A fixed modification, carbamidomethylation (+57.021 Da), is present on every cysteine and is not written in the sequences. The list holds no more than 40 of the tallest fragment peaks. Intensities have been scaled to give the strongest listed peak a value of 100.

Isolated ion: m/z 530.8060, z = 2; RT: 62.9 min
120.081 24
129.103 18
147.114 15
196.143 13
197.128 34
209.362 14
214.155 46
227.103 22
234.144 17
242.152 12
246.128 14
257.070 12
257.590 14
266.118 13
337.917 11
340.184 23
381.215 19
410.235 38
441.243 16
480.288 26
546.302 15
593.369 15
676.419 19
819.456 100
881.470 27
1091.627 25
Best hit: QLPEIVFSK, 99%
Monoisotopic mass: 1059.5964 Da | Error: +0.9 ppm | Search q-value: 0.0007 | Organism: Rattus norvegicus | Observed mass: 1059.597 Da | Stretches of unproven order: Q1-L2, P3-E4
Peak identities: 120.081 (Imm-F), 129.103 (y1-H2O), 147.114 (y1), 214.155 (a2), 227.103 (int(PE)), 234.144 (y2), 242.152 (b2), 381.215 (y3), 410.235 (y7++), 480.288 (y4), 593.369 (y5), 819.456 (y7)

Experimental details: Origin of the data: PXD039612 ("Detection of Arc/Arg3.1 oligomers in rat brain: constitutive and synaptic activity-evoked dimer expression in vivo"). Sample source (organism): Rattus norvegicus. The protein sample was treated with trypsin for digestion. The instrument in this experiment was Orbitrap Exploris 480; ions were fragmented by HCD.